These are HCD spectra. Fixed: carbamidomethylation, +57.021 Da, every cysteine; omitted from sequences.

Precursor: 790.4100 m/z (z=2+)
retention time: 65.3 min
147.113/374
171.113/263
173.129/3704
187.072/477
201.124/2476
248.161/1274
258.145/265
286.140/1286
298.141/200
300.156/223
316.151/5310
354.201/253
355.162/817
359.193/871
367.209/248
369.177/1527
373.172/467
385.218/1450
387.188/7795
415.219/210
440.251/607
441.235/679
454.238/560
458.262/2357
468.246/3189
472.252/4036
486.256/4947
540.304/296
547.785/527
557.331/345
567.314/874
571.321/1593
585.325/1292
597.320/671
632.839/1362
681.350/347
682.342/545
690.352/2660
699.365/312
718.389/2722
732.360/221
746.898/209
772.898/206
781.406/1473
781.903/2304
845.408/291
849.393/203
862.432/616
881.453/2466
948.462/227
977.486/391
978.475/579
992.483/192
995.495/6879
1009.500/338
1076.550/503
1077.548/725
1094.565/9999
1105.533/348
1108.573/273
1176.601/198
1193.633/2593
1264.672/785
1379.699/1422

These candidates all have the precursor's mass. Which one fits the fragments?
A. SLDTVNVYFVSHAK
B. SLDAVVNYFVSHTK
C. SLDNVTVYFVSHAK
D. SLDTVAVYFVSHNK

B (SLDAVVNYFVSHTK).

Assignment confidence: 99%
Fragment assignments:
* 147.113 = y1
* 171.113 = int AV
* 173.129 = a2
* 187.072 = int DA
* 201.124 = b2
* 248.161 = y2
* 286.140 = int DAV
* 298.141 = b3-H2O
* 300.156 = int LDA
* 316.151 = b3
* 359.193 = a4
* 367.209 = y3-H2O
* 369.177 = b4-H2O
* 385.218 = y3
* 387.188 = b4
* 441.235 = y7^2
* 454.238 = y4-H2O
* 458.262 = a5
* 468.246 = b5-H2O
* 472.252 = y4
* 486.256 = b5
* 547.785 = y9^2
* 557.331 = a6
* 567.314 = b6-H2O
* 571.321 = y5
* 585.325 = b6
* 597.320 = y10^2
* 632.839 = y11^2
* 682.342 = b7-NH3
* 690.352 = y12^2
* 699.365 = b7
* 718.389 = y6
* 746.898 = y13^2
* 781.406 = precursor-H2O^2
* 781.903 = precursor-NH3^2
* 845.408 = b8-NH3
* 862.432 = b8
* 881.453 = y7
* 977.486 = y8-H2O
* 978.475 = y8-NH3
* 992.483 = b9-NH3
* 995.495 = y8
* 1009.500 = b9
* 1076.550 = y9-H2O
* 1094.565 = y9
* 1108.573 = b10
* 1176.601 = y10-NH3
* 1193.633 = y10
* 1264.672 = y11
* 1379.699 = y12